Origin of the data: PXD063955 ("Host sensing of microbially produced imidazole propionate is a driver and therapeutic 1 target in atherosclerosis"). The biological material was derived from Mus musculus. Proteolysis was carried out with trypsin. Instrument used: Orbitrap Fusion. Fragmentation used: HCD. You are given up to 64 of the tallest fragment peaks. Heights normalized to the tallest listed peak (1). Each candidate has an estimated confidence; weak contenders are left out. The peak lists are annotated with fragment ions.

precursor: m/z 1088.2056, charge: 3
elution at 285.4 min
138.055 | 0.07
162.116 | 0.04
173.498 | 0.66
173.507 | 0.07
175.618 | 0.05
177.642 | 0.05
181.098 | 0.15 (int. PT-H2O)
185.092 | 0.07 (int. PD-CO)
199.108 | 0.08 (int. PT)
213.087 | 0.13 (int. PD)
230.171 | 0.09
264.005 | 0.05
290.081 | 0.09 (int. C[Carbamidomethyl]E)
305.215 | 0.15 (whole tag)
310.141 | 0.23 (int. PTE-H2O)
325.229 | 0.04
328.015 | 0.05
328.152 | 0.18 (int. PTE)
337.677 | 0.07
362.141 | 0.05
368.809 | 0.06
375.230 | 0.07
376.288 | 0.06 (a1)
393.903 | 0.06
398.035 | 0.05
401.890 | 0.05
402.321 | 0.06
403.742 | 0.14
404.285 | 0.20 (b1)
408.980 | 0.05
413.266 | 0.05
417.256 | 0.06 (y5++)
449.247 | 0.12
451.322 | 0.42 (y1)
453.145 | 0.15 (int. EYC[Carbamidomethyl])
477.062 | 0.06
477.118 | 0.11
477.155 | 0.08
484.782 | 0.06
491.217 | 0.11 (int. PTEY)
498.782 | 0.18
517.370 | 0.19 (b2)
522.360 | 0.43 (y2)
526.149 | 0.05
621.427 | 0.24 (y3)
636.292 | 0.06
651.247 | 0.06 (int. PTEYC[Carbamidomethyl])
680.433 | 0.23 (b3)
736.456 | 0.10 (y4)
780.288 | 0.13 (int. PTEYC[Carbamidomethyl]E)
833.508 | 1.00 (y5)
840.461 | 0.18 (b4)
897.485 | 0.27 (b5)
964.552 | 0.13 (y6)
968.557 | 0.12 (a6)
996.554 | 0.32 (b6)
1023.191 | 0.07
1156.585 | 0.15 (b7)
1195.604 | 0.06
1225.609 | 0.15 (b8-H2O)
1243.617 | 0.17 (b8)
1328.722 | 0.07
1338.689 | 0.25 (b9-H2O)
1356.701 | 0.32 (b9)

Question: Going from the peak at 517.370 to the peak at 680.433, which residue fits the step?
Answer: Peak-to-peak difference 163.063; matches tyrosine (Y), residue mass 163.063.

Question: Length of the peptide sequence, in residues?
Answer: 22 residues in total.

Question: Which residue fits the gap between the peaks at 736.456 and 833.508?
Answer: Between the peaks lies a gap of 97.052, matching proline (P), for which the residue mass is 97.053.

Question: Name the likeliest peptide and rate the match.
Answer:
  [TMTpro]-VLYC[Carbamidomethyl]GVC[Carbamidomethyl]SLPTEYC[Carbamidomethyl]EYMPDVAK[TMTpro] (confidence 90%)

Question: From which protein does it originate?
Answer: Density-regulated protein (Denr, Q9CQJ6), residues 31 to 52.

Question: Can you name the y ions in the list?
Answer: y1, y2, y3, y4, y5 and y6.